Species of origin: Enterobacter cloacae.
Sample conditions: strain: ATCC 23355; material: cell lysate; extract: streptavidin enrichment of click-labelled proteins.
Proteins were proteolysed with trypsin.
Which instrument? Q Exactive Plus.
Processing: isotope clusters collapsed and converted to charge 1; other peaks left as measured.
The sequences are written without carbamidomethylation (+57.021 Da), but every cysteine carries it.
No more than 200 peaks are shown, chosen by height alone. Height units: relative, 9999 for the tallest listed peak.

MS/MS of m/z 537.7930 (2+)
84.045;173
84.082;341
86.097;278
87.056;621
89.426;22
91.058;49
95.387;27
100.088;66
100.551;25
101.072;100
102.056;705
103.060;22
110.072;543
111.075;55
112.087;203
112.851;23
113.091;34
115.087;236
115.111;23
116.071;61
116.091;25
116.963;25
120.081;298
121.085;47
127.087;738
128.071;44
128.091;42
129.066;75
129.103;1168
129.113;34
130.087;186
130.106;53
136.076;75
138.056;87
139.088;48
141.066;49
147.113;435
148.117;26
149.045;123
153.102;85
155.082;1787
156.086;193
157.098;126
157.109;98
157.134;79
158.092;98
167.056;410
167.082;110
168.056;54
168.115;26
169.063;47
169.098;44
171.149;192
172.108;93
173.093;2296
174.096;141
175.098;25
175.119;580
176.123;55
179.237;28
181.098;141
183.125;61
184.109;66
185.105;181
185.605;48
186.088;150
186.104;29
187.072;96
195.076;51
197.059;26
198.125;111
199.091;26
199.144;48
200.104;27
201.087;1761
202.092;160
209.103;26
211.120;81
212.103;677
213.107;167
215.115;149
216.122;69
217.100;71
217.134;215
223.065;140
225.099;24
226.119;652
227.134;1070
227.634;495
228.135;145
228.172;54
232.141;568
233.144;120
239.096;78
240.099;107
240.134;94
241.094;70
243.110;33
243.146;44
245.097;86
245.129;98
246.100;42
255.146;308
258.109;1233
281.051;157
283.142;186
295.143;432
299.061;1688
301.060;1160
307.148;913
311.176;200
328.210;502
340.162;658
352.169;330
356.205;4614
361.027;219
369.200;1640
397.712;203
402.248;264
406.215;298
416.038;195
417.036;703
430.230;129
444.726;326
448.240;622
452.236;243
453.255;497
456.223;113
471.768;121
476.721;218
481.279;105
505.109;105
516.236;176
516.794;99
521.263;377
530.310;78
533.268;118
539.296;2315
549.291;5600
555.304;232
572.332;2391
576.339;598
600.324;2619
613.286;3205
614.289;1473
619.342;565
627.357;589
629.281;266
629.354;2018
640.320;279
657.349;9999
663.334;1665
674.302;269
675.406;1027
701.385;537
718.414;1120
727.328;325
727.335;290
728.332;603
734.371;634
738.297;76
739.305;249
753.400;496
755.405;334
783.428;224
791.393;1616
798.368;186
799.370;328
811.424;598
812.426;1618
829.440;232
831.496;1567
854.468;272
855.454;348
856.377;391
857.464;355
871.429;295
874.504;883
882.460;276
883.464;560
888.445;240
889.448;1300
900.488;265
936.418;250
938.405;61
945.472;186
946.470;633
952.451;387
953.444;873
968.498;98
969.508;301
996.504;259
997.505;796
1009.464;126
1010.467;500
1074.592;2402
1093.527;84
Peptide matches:
* AEGVVK[Carbamyl]ATEK - 0.40
Precursor neutral mass: 1073.571 Da
Interpreted peaks: 173.093 a2, 201.087 b2, 258.109 b3, 129.103 y1-H2O, 718.414 y6, 874.504 y8, 102.056 Imm-E, 448.240 y4, 619.342 y5, 701.385 y6-NH3, 147.113 y1, 84.082 Imm-K-NH3, 130.087 y1-NH3, 84.045 Imm-E-H2O, 202.092 b2 M+1, 174.096 a2 M+1, 430.230 y4-H2O, 240.099 b3-H2O, 130.106 y1-H2O M+1, 148.117 y1 M+1, 175.098 a2 M+2, 103.060 Imm-E M+1